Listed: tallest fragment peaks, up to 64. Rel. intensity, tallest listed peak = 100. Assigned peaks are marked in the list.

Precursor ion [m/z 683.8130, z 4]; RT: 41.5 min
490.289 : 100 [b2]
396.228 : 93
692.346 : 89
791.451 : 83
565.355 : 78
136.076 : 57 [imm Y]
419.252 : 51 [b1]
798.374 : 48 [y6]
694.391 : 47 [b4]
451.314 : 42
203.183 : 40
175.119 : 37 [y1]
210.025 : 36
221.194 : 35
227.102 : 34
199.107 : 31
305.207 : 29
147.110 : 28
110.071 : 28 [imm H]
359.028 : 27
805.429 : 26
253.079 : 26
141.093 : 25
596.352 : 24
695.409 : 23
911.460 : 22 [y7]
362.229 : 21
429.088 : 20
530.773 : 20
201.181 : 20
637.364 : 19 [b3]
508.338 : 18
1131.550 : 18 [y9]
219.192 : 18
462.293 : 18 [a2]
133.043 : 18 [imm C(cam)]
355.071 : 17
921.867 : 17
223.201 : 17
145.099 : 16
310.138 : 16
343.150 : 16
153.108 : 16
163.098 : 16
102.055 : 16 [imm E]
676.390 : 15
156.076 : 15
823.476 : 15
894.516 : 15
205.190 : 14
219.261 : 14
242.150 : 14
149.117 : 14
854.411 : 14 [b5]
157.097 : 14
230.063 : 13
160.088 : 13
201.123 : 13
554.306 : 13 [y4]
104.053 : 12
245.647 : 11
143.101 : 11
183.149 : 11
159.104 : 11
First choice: [+304.2054]-NAFGC[+57.0215]FDENNQGYIN[+0.9840]EEHLR (good, 95%)
Mods: an iTRAQ 8-plex tag on the N-terminus, carbamidomethylation on C5 and deamidation on N15; Calculated mass: 2731.2239 Da; Error: -0.4 ppm; Share of listed intensity explained: 29%; Bond coverage: 10 of 19; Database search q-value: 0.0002; Protein: Putative myosin regulatory light chain 2 smooth muscle (C7M84_016912, A0A423SLL0); Protein's organism: Penaeus vannamei

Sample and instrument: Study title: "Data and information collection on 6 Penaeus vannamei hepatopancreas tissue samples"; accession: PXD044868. Sample from Penaeus vannamei. Recorded for this sample: material: hepatopancreas; treatment: white spot syndrome virus infection; time: 12 h post infection. Protease: trypsin. Recorded on Q Exactive HF.